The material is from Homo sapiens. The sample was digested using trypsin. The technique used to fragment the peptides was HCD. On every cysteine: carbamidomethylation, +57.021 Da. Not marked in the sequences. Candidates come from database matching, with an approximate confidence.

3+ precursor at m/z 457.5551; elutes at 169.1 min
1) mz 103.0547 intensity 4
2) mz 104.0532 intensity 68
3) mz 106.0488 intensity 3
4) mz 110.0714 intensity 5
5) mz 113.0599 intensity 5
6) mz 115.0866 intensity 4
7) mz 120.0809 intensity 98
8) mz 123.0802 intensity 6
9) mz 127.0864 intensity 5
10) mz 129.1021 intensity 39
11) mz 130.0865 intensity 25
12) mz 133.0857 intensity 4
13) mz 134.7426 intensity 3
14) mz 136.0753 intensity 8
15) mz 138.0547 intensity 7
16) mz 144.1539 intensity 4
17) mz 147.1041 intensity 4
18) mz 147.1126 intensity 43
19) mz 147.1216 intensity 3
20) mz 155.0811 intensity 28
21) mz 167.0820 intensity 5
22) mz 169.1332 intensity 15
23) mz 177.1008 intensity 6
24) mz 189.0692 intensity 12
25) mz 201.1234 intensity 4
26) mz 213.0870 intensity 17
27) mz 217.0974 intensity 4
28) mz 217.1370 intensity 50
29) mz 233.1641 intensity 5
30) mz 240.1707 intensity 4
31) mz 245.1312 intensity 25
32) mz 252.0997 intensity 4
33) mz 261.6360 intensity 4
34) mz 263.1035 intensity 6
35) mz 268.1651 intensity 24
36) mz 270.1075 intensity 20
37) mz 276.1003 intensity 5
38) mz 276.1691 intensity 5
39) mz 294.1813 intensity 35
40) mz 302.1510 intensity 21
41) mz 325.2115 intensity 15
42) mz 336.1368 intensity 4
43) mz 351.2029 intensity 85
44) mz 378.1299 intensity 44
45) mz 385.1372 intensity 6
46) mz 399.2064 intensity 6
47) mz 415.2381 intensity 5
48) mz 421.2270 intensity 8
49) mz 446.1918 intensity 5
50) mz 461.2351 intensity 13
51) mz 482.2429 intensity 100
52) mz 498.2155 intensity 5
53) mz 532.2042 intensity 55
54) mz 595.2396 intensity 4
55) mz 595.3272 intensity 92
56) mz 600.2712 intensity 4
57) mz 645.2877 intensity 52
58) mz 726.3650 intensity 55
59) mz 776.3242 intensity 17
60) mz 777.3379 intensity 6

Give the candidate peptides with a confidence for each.
FDDPGLMLMGFK (confidence 0.99)

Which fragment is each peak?
* 104.0532 = imm. M
* 120.0809 = imm. F
* 127.0864 = int(PG-CO)
* 129.1021 = y1-H2O
* 130.0865 = y1-NH3
* 147.1126 = y1
* 155.0811 = int(PG)
* 189.0692 = int(MG)
* 213.0870 = int(DP)
* 217.1370 = int(LM-CO)
* 245.1312 = int(LM)
* 263.1035 = b2
* 268.1651 = int(PGL)
* 270.1075 = int(DPG)
* 276.1691 = y2-H2O
* 294.1813 = y2
* 302.1510 = int(GLM)
* 336.1368 = int(MGF)
* 351.2029 = y3
* 378.1299 = b3
* 385.1372 = int(DDPG)
* 399.2064 = int(PGLM)
* 415.2381 = int(GLML)
* 482.2429 = y4
* 532.2042 = b5
* 595.3272 = y5
* 645.2877 = b6
* 726.3650 = y6
* 776.3242 = b7

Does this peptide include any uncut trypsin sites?
None were missed.

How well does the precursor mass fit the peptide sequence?
Calculated m/z: 457.5543; error: +1.8 ppm.